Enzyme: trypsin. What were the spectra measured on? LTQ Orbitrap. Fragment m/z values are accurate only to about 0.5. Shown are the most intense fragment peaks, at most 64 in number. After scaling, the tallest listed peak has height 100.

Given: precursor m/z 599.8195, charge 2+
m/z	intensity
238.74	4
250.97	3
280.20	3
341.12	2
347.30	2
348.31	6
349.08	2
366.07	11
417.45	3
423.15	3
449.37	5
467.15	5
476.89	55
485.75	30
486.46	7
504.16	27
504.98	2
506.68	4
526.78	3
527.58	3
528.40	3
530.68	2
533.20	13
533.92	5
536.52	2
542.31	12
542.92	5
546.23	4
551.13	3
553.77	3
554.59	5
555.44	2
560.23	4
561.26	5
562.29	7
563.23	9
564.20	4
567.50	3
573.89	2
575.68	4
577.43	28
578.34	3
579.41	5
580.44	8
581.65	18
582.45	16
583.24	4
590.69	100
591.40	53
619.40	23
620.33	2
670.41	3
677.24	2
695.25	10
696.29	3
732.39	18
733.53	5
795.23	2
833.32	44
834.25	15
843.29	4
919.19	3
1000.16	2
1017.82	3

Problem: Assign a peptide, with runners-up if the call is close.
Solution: DLHTLDSHVR(+6) (prob. 99%)

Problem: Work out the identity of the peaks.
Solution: 280.20 y2, 504.16 y4, 619.40 y5, 732.39 y6, 833.32 y7, 485.75 y8++, 542.31 y9++, 366.07 b3, 467.15 b4, 695.25 b6, 476.89 y8-H2O++, 533.20 y9-H2O++, 562.29 b5-H2O, 677.24 b6-H2O, 590.69 parent-H2O++, 504.98 y4 13C, 620.33 y5 13C, 696.29 b6 13C, 733.53 y6 13C, 834.25 y7 13C

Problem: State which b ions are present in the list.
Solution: b3, b4 and b6.

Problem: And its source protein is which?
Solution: E3 ubiquitin-protein ligase UBR4 (Ubr4, A2AN08), residues 3226 to 3235.